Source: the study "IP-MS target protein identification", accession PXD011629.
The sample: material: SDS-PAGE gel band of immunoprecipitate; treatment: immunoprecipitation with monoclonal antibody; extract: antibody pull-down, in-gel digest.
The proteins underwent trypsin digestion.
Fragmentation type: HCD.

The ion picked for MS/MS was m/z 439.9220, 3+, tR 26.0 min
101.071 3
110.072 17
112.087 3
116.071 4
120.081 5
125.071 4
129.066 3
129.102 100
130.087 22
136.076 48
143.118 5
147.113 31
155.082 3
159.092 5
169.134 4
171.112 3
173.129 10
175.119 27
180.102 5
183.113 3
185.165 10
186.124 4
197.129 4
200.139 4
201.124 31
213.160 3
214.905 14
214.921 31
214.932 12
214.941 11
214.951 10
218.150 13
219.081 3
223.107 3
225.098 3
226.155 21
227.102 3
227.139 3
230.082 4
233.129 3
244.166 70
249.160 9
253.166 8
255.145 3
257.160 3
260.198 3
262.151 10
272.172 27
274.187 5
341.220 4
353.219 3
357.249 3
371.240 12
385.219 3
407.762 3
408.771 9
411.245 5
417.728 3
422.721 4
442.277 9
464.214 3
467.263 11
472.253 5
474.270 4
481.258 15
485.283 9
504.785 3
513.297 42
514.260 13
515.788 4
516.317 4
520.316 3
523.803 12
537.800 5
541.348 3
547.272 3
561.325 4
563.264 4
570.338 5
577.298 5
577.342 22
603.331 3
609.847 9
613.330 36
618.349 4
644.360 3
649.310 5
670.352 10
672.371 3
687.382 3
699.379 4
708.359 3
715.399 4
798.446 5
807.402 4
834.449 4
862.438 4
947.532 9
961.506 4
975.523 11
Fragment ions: {"147.113": "y1+", "244.166": "y2+", "357.249": "y3+", "520.316": "y4+", "353.219": "y6++", "609.847": "y10++", "213.160": "b2+", "613.330": "b5+", "670.352": "b6+", "798.446": "b7+", "961.506": "b8+", "481.258": "b8++", "537.800": "b9++", "129.102": "y1-H2O+", "130.087": "y1-NH3+", "226.155": "y2-H2O+", "227.139": "y2-NH3+", "472.253": "b8-H2O++", "185.165": "a2+", "464.214": "N[Deamidated]GKY internal", "514.260": "LREN[Deamidated] internal", "112.087": "imm R-NH3", "136.076": "imm Y"}
Peptide candidates:
- VLREN[Deamidated]GKYIPK	firm, 98%
Elemental formula: C60H100N16O17 | Monoisotopic mass: 1316.7452 Da | Error: -0.8 ppm | Matched intensity: 43% | Backbone bonds with an ion: 8 of 10 | Observed mass: 1316.744 Da | Stretches of unproven order: R3-N5